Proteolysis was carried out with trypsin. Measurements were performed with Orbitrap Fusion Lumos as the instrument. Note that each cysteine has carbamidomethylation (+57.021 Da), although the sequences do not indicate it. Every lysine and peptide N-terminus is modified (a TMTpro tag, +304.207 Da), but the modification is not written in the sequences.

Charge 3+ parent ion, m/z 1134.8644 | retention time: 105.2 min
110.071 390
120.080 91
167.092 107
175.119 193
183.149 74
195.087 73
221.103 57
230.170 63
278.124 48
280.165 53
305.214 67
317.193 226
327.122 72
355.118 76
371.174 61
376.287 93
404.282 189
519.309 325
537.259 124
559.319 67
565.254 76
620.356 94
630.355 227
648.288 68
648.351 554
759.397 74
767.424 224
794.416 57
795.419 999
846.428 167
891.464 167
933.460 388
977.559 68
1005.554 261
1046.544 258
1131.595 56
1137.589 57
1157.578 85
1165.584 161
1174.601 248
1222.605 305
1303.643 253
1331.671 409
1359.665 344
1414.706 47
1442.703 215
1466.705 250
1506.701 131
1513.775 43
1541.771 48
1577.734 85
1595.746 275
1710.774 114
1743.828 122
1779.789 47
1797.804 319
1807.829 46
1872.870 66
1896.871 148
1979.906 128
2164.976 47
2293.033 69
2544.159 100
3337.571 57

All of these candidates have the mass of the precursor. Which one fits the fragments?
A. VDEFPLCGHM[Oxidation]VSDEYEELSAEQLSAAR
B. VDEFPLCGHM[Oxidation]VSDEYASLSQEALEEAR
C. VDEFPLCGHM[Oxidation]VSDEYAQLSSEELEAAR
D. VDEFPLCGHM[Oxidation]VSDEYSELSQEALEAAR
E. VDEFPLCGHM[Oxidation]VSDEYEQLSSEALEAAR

Option E, VDEFPLCGHM[Oxidation]VSDEYEQLSSEALEAAR.

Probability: 99%
Marked peaks: 175.119 y1, 317.193 y3, 559.319 y5, 280.165 y5 2+, 630.355 y6, 759.397 y7, 846.428 y8, 933.460 y9, 1046.544 y10, 1174.601 y11, 1303.643 y12, 1466.705 y13, 1595.746 y14, 1710.774 y15, 1797.804 y16, 1896.871 y17, 404.282 b1, 519.309 b2, 648.351 b3, 795.419 b4, 1005.554 b6, 1165.584 b7, 1222.605 b8, 1359.665 b9, 1506.701 b10, 1807.829 b13, 1157.578 y11-NH3, 1577.734 y14-H2O, 1779.789 y16-H2O, 1979.906 y18-CH4SO, 2544.159 y23-CH4SO, 1442.703 b10-CH4SO, 1541.771 b11-CH4SO, 1743.828 b13-CH4SO, 1872.870 b14-CH4SO, 2164.976 b16-CH4SO, 2293.033 b17-CH4SO, 376.287 a1, 620.356 a3, 767.424 a4, 977.559 a6, 1137.589 a7, 1331.671 a9, 167.092 internal GH-CO, 195.087 internal GH, 355.118 internal CGH, 371.174 internal PLC, 565.254 internal PLCGH, 110.071 H immonium, 120.080 F immonium, 305.214 whole tag